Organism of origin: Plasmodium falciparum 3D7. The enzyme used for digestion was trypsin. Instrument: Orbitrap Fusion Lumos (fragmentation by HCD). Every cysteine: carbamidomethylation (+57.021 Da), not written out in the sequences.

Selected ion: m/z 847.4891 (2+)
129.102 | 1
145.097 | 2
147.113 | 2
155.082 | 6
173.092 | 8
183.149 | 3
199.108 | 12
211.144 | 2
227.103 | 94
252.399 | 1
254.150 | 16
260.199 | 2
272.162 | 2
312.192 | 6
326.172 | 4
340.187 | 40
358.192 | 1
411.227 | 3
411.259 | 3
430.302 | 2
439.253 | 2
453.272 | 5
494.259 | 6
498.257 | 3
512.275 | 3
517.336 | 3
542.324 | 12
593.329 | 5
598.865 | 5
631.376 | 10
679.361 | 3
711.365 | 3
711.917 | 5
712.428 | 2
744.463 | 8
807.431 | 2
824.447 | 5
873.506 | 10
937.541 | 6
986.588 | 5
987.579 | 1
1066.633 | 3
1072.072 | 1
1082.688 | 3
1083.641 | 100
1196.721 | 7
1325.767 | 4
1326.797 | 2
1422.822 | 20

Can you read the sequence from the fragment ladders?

The neutral mass calculated from the precursor m/z 847.4891 and charge 2+ is 1692.964 Da.

y series read C-terminus first; origin at water plus a proton (19.018):
y1 147.113: +128.095 = K
y2 260.199: +113.086 = L/I
y4 430.302: +170.103 = possibly A + V, or G + L/I (order not shown)
y5 517.336: +87.034 = S
y6 631.376: +114.040 = N
y7 744.463: +113.087 = L/I
y8 873.506: +129.043 = perhaps E
y9 986.588: +113.082 = L/I
y10 1083.641: +97.053 = P
y11 1196.721: +113.080 = L/I
y12 1325.767: +129.046 = E
y13 1422.822: +97.055 = P
The last y ion falls 271.15 short of MH+, which corresponds to a gap, left open

Start at 1.007 (a proton) and follow the b series from the N-terminus:
b2 173.092: +172.085 = possibly A + T (order not shown)
b3 272.162: +99.070 = V
b5 498.257: +226.095 = possibly E + P (order not shown)

So far the sequence reads (172.085 Da)VPELPL(129.043 Da)LNS(170.103 Da)LK, with masses in place of the unread parts. Read L as L or I.

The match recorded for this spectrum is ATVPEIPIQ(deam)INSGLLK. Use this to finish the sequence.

AT weighs 172.085, for the gap of 172.085.
Q(deam) weighs 129.043, for the gap of 129.043.
GL weighs 170.106, for the gap of 170.103.
Its calculated mass is 1692.966 Da, and the precursor gives 1692.964.

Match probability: 99%
Annotation: y1-H2O at 129.102 | a2 at 145.097 | y1 at 147.113 | b2-H2O at 155.082 | b2 at 173.092 | internal IP-CO at 183.149 | internal PE-CO at 199.108 | internal IP at 211.144 | internal PE at 227.103 | b3-H2O at 254.150 | y2 at 260.199 | b3 at 272.162 | internal VPE at 326.172 | internal PEI at 340.187 | y4 at 430.302 | internal VPEI at 439.253 | internal EIPI at 453.272 | b5 at 498.257 | y5 at 517.336 | y10++ at 542.324 | b6-H2O at 593.329 | y11++ at 598.865 | y6 at 631.376 | y13++ at 711.917 | y7 at 744.463 | y8 at 873.506 | y9 at 986.588 | y10 at 1083.641 | y11 at 1196.721 | y12 at 1325.767 | y13 at 1422.822